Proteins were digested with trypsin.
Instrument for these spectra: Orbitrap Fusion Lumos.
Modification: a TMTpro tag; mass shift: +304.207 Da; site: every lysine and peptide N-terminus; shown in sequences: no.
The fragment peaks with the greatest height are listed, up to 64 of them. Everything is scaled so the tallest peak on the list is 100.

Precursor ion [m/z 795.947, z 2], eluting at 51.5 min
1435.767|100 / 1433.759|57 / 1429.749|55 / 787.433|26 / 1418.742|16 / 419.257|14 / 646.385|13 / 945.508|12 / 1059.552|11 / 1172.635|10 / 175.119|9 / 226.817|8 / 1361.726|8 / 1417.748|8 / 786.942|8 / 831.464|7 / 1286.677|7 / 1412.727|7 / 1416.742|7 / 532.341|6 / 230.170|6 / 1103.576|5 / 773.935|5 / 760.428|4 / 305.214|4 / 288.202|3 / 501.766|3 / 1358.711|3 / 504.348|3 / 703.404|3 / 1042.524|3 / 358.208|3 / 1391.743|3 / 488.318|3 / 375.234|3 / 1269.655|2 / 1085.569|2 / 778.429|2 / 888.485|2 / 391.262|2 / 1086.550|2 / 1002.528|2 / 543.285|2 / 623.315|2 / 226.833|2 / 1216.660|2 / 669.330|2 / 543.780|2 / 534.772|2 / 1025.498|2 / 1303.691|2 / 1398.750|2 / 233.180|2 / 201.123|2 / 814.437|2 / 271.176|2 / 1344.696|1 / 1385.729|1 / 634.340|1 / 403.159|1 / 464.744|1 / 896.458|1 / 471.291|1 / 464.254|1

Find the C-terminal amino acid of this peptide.
Arginine (R)

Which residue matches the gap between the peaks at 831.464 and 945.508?
Gap 114.044: asparagine (N), residue mass 114.043.

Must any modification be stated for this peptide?
No modifications to list.

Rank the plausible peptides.
NLNGQNGTISLR (confidence 0.99)

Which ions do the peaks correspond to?
y1 (175.119), y2 (288.202), y3 (375.234), y4 (488.318), y7 (760.428), y8 (888.485), y10 (1059.552), y11 (1172.635), b1 (419.257), b2 (532.341), b3 (646.385), b4 (703.404), b5 (831.464), b6 (945.508), b7 (1002.528), b8 (1103.576), b9 (1216.660), b10 (1303.691), y2-NH3 (271.176), y3-NH3 (358.208), y4-NH3 (471.291), y9-H2O^2 (464.254), y9-NH3^2 (464.744), y10-NH3 (1042.524), b5-NH3 (814.437), b8-H2O (1085.569), b8-NH3 (1086.550), a1 (391.262), a2 (504.348), precursor-H2O^2 (786.942), precursor-NH3^2 (787.433), whole tag (305.214)

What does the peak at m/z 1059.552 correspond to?
m/z 1059.552 is assigned as y10, that is, the last 10 residues (NGQNGTISLR), charge 1+.

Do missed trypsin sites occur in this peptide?
No missed sites.

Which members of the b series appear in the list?
b1, b2, b3, b4, b5, b6, b7, b8, b9 and b10.